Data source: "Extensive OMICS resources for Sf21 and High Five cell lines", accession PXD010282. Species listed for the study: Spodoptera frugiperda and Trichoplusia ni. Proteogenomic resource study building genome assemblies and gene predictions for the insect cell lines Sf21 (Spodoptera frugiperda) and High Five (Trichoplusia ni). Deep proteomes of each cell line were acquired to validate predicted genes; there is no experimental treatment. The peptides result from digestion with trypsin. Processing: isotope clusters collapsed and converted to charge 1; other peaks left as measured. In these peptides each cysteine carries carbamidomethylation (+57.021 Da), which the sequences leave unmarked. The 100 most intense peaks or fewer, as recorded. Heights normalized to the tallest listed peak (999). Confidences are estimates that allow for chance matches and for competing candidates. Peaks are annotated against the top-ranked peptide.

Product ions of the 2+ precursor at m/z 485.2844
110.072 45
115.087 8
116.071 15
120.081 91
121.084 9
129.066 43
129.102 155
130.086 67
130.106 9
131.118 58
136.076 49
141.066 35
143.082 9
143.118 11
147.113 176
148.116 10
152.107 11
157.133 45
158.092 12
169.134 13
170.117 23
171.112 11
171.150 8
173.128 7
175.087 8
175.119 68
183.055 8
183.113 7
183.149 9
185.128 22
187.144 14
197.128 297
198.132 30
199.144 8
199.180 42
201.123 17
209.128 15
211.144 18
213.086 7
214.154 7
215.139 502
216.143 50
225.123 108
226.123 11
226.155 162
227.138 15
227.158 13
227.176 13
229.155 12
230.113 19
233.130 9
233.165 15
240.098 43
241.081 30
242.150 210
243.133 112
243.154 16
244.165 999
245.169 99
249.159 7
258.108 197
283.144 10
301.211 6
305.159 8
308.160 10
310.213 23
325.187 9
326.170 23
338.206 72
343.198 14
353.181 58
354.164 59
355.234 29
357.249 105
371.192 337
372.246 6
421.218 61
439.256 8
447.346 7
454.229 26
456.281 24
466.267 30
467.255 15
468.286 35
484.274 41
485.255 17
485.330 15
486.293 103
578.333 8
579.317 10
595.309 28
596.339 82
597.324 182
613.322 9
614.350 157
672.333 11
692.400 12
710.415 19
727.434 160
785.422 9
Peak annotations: 129.102 is y1-18, 130.086 is y1-17, 130.106 is y1-18 13C, 147.113 is y1, 148.116 is y1 13C, 183.149 is int(IP-28), 199.180 is int(LL-28), 211.144 is int(IP), 214.154 is int(LQ-28), 215.139 is a2, 216.143 is a2 13C, 225.123 is b2-18, 226.155 is y2-18, 227.138 is y2-17, 227.158 is y2-18 13C, 227.176 is int(LL), 230.113 is int(QE-28), 240.098 is int(QE-18), 242.150 is int(LQ), 243.133 is b2, 243.154 is int(LQ) 13C, 244.165 is y2, 245.169 is y2 13C, 258.108 is int(QE), 338.206 is b3-18, 353.181 is int(LQE-18), 355.234 is int(LLQ), 357.249 is y3, 371.192 is int(LQE), 466.267 is b4-18, 467.255 is b4-17, 468.286 is y4-18, 484.274 is int(LLQE), 595.309 is b5-18, 596.339 is y5-18, 597.324 is y5-17, 613.322 is b5, 614.350 is y5, 727.434 is y6
Call: ELLQEIPK
Assignment confidence: near certain, 99%
Mods: none | Share of listed intensity explained: 73% | Measured neutral mass: 968.554 Da | Peptide ends: one end was not made by the enzyme | Residues whose order the peaks leave open: E1-L2, Q4-E5